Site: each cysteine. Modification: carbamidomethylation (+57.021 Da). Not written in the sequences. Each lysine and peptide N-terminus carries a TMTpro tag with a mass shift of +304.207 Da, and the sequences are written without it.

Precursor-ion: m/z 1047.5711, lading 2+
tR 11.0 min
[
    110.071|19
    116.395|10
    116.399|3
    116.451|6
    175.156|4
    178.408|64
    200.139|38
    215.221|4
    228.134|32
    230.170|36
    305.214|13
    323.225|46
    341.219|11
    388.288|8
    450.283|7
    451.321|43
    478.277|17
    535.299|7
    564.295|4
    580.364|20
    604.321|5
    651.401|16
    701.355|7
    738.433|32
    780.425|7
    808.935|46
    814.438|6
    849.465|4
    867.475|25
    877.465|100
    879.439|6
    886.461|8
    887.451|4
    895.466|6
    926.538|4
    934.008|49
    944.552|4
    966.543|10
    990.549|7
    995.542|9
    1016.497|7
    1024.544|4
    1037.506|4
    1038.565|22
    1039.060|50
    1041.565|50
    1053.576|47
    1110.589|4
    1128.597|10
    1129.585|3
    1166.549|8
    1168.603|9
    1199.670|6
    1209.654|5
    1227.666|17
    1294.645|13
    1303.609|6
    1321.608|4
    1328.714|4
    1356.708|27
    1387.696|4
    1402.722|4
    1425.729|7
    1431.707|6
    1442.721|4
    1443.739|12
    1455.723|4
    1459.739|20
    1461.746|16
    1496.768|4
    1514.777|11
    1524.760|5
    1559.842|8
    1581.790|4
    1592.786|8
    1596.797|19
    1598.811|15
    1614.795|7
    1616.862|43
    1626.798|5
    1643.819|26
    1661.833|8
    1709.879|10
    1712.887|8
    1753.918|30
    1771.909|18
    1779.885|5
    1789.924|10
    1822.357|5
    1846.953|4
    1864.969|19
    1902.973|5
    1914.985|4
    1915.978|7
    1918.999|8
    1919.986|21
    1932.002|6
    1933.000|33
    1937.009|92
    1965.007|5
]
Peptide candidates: {"NIIHGSDSVESAEK": "99%"}
Modified residues: only the fixed ones | Calculated monoisotopic mass: 2093.1250 Da | Precursor error: +1.3 ppm | Backbone bonds with an ion: 8 of 13 | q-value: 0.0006 | From protein: Nucleoside diphosphate kinase A (NME1, P15531) | Location: 115-128 | Protein's organism: Homo sapiens | Precursor neutral mass: 2093.128 Da | Order not fixed by the main ion series: N1-S6
Assignments:
110.071	H immonium
305.214	intact tag
451.321	y1
580.364	y2
651.401	y3
738.433	y4
849.465	y5-H2O
867.475	y5
926.538	b6
966.543	y6
1024.544	b7-NH3
1038.565	prec-H2O++
1039.060	prec-NH3++
1041.565	b7
1053.576	y7
1110.589	b8-H2O
1128.597	b8
1168.603	y8
1199.670	a9
1209.654	b9-H2O
1227.666	b9
1294.645	y10-H2O
1328.714	a10
1356.708	b10
1425.729	b11-H2O
1431.707	y11-H2O
1443.739	b11
1496.768	b12-H2O
1514.777	b12
1626.798	b13-NH3
1643.819	b13

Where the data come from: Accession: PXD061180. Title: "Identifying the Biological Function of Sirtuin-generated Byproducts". The biological material was derived from Homo sapiens. Experimental condition: strain: HCT116; material: cell lysate; extract: soluble fraction after 48-58 °C heat gradient; multiplexed treatments: water control, O-acetyl-ADP-ribose, ADP-ribose, nicotinamide, NAD, AMP (1 mM each). Proteins were digested with trypsin. MS2 spectra: HCD, acquired on Orbitrap Fusion Lumos.